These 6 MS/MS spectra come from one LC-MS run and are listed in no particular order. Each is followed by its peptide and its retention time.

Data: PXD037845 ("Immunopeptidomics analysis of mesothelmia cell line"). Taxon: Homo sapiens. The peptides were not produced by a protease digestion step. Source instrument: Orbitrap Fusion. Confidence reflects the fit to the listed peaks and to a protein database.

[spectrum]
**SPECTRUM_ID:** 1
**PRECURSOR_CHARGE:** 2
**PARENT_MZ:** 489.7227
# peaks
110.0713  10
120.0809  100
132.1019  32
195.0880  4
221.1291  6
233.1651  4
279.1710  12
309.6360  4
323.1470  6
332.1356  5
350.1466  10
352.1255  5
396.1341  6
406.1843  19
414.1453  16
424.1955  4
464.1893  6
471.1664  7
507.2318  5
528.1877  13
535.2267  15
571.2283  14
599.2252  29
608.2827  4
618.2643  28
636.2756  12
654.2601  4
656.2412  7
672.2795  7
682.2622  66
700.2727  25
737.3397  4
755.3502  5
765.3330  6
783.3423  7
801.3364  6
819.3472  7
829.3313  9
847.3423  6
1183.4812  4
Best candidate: M[+15.9949]EHGGATFI, 99%
What each peak is: imm. F (120.0809); b(7)-H2O (682.2622); y(1) (132.1019); b(6) (599.2252); b(7) (700.2727); b(3) (414.1453); b(6)-CH4SO (535.2267); a(6) (571.2283); b(5) (528.1877); y(2) (279.1710); b(7)-CH4SO (636.2756); imm. H (110.0713); b(3)-CH4SO (350.1466); b(8)-H2O (829.3313); b(4) (471.1664); a(7) (672.2795); b(8)-CH4SO (783.3423); a(8) (819.3472); b(3)-H2O (396.1341); b(5)-CH4SO (464.1893); b(8) (847.3423); internal-HGGA (323.1470); internal-HG (195.0880)
RT: 36.8 min

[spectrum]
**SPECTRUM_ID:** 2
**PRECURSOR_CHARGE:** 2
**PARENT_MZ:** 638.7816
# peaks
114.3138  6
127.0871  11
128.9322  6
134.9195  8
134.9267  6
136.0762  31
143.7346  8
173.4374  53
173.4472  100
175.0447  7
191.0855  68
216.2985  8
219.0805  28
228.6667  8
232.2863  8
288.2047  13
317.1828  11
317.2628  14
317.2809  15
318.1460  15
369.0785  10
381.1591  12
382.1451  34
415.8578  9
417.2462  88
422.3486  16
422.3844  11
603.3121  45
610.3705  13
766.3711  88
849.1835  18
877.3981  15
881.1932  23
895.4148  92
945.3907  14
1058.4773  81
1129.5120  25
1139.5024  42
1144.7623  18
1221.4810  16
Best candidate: M[+15.9949]AYEYADERL, 99%
What each peak is: y(7) (895.4148); y(3) (417.2462); y(6) (766.3711); y(8) (1058.4773); a(2) (191.0855); y(5) (603.3121); b(3) (382.1451); imm. Y (136.0762); b(2) (219.0805); y(9) (1129.5120); y(7)-H2O (877.3981); b(3)-CH4SO (318.1460); y(2) (288.2047)
RT: 43.8 min

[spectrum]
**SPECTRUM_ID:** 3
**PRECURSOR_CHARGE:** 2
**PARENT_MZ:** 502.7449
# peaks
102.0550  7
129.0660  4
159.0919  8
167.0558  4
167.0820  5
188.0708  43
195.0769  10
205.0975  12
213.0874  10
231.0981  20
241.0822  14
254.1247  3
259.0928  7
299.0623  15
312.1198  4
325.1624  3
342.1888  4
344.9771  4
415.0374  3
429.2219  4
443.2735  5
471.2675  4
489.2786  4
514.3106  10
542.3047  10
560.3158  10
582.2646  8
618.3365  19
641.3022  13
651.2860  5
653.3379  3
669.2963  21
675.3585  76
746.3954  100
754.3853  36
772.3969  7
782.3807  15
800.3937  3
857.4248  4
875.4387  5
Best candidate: EEAGGRSLW, 99%
What each peak is: y(7) (746.3954); y(6) (675.3585); b(7)-H2O (669.2963); a(2) (231.0981); y(5) (618.3365); b(8)-H2O (782.3807); b(2)-H2O (241.0822); y(1) (205.0975); b(6)-H2O (582.2646); imm. W (159.0919); a(8) (772.3969); b(2) (259.0928); a(1) (102.0550); y(8) (875.4387); b(3)-H2O (312.1198); internal-AG (129.0660); y(8)-H2O (857.4248); y(8)-H2O 2+ (429.2219); internal-AGGR (342.1888); b(8) (800.3937)
RT: 42.9 min

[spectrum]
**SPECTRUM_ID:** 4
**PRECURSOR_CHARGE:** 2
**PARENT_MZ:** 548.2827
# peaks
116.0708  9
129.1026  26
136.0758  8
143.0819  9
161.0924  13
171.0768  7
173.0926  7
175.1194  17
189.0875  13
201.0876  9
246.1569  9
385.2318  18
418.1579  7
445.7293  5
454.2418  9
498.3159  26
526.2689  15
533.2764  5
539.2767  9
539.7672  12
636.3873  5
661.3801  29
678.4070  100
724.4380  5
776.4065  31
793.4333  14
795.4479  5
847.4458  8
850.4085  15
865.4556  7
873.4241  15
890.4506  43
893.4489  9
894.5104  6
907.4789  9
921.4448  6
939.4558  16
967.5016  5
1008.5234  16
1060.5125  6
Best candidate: STNDYIRAR, 99%
What each peak is: y(5) (678.4070); y(7)-NH3 (890.4506); y(6)-NH3 (776.4065); y(5)-NH3 (661.3801); y(4)-NH3 (498.3159); y(3)-NH3 (385.2318); y(1) (175.1194); y(8) (1008.5234); b(7) (850.4085); y(6) (793.4333); b(2) (189.0875); a(2) (161.0924); precursor-NH3 2+ (539.7672); y(7) (907.4789); a(8) (893.4489); y(7) 2+ (454.2418); precursor-H2O 2+ (539.2767); y(2) (246.1569); imm. Y (136.0758); b(2)-H2O (171.0768); b(4) (418.1579); b(8) (921.4448); y(7)-NH3 2+ (445.7293)
RT: 23.2 min

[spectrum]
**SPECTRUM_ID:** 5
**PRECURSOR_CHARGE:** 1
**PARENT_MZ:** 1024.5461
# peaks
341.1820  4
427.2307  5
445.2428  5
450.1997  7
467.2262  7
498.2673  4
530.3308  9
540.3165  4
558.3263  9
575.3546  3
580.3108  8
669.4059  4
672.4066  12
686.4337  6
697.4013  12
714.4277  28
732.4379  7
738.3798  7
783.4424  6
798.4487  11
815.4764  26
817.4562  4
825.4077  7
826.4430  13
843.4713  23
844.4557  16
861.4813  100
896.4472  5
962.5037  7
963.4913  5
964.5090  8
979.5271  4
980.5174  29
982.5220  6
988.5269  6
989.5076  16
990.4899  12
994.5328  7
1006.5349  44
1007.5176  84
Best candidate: KASGTLREY, 99%
What each peak is: precursor-NH3 (1007.5176); precursor-H2O (1006.5349); b(7) (714.4277); a(8) (815.4764); b(8) (843.4713); b(8)-NH3 (826.4430); b(7)-NH3 (697.4013); b(6) (558.3263); a(6) (530.3308); y(4) (580.3108); y(6) (738.3798); y(7) (825.4077); y(3) (467.2262); a(7) (686.4337); y(8) (896.4472); b(5)-H2O (427.2307); b(5) (445.2428); b(6)-H2O (540.3165)
RT: 23.2 min

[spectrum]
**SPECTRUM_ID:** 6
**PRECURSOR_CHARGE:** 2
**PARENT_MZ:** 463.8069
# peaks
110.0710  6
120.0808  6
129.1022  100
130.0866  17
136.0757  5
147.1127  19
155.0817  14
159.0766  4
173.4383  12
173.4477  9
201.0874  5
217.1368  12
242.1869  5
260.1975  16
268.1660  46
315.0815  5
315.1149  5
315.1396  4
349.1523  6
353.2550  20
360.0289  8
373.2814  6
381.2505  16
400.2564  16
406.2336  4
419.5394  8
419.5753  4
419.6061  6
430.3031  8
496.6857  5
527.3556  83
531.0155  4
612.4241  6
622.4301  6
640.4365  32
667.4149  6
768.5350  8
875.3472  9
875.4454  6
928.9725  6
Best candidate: GTKLPGLLK, 99%
What each peak is: y(1)-H2O (129.1022); y(5) (527.3556); internal-LPG (268.1660); y(6) (640.4365); y(1) (147.1127); y(1)-NH3 (130.0866); y(2) (260.1975); b(4) (400.2564); internal-LPGL (381.2505); y(4) (430.3031); y(7) (768.5350); b(7) (667.4149); y(3) (373.2814); y(2)-H2O (242.1869); b(2) (159.0766)
RT: 59.4 min